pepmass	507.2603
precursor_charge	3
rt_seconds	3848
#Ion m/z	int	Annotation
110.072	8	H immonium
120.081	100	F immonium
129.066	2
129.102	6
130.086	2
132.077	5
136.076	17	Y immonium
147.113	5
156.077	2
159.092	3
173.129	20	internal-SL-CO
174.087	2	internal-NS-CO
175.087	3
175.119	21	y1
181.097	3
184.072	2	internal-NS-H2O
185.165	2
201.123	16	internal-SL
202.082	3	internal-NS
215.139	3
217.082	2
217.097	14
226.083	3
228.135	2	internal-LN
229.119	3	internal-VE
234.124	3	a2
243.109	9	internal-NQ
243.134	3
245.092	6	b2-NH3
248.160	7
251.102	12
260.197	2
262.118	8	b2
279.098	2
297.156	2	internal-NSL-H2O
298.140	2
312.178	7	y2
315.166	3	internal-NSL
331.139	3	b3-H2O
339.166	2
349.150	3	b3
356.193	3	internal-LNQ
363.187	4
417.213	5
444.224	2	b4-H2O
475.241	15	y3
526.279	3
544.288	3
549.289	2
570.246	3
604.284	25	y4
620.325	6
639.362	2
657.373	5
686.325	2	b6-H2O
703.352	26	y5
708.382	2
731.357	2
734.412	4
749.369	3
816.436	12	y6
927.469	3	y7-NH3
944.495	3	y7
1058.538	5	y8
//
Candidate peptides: {"FNSLNQLVEYHR": "99%"}
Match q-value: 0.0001; Precursor neutral mass: 1518.759 Da; Order taken from the database: F1-N2

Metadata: Digestion was done with trypsin. Spectrometer: Q Exactive.